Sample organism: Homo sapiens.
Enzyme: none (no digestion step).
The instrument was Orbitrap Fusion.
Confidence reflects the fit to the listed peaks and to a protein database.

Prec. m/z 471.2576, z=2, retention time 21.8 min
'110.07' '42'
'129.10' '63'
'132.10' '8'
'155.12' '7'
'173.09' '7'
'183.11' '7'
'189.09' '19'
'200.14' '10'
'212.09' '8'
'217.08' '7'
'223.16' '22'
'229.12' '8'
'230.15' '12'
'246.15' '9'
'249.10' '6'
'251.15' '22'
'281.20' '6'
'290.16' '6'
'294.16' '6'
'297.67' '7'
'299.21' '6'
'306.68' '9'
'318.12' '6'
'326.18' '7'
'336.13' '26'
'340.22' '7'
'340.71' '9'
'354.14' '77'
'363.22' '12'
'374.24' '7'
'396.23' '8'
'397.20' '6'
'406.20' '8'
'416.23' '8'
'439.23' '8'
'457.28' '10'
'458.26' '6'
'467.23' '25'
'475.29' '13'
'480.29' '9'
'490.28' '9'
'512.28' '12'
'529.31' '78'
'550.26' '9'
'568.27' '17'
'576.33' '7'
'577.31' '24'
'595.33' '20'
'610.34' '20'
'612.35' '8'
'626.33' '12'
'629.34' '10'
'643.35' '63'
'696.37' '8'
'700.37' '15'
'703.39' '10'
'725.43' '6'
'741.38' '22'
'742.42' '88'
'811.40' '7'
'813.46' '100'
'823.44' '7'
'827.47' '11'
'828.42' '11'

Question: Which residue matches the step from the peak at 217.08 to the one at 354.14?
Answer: For a gap of 137.06, the match is histidine (H), with residue mass 137.06.

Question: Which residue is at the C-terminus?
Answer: Leucine or isoleucine (L/I)

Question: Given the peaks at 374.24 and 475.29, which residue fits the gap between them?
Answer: Gap 101.05: threonine (T), residue mass 101.05.

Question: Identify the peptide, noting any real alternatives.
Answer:
1. SEHITKNI (almost certain, 99%)

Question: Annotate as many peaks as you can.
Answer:
- 132.10: y1
- 246.15: y2
- 374.24: y3
- 475.29: y4
- 725.43: y6
- 363.22: y6++
- 217.08: b2
- 354.14: b3
- 467.23: b4
- 568.27: b5
- 696.37: b6
- 229.12: y2-NH3
- 457.28: y4-H2O
- 458.26: y4-NH3
- 336.13: b3-H2O
- 550.26: b5-H2O
- 397.20: b7-NH3++
- 189.09: a2
- 439.23: a4
- 480.29: internal HITK
- 110.07: imm. H
Probably mixed in: KAVNPGRSL, charge 2, m/z 471.28; its peaks: b2 200.14, b3 299.21, y5 529.31, y6 643.35, y7 742.42, y8 813.46